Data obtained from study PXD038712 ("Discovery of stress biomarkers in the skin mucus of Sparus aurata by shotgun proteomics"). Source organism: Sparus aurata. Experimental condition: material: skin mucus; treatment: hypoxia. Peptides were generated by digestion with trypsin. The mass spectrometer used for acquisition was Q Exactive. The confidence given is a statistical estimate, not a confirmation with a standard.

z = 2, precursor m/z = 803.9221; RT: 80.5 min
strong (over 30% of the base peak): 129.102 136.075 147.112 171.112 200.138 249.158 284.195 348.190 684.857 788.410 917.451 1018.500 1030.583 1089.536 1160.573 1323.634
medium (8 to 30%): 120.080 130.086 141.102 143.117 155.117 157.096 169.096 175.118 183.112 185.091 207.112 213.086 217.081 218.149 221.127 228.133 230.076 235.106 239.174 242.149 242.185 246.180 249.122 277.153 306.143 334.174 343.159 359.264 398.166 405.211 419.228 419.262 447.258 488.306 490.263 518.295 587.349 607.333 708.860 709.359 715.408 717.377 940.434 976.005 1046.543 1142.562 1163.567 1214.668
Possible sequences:
1) VALYAATEANDEIVK (0.99)
Modifications: none
Formula: C71H115N17O25
Monoisotopic mass: 1605.8250 Da
Backbone bonds with an ion: 12 of 14
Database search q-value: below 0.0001
Protein: Acetoacetyl-CoA synthetase (AACS, A0A671VLG2)
Protein positions: 116-130
Measured neutral mass: 1605.830 Da
Order not shown by the fragments: V1-A2, N10-D11
Explained peaks: 129.10 [y1-H2O]; 130.09 [y1-NH3]; 136.08 [imm(Y)]; 143.12 [a2]; 147.11 [y1]; 171.11 [b2]; 207.11 [int(YA-CO)]; 230.08 [int(ND)]; 235.11 [int(YA)]; 246.18 [y2]; 249.16 [int(LY-CO)]; 277.15 [int(LY)]; 284.20 [b3]; 306.14 [int(YAA)]; 348.19 [int(ALY)]; 359.26 [y3]; 419.23 [int(ALYA)]; 419.26 [a4]; 447.26 [b4]; 488.31 [y4]; 518.30 [b5]; 717.38 [y6]; 788.41 [y7]; 917.45 [y8]; 1018.50 [y9]; 1089.54 [y10]; 1142.56 [y11-H2O]; 1160.57 [y11]; 1323.63 [y12]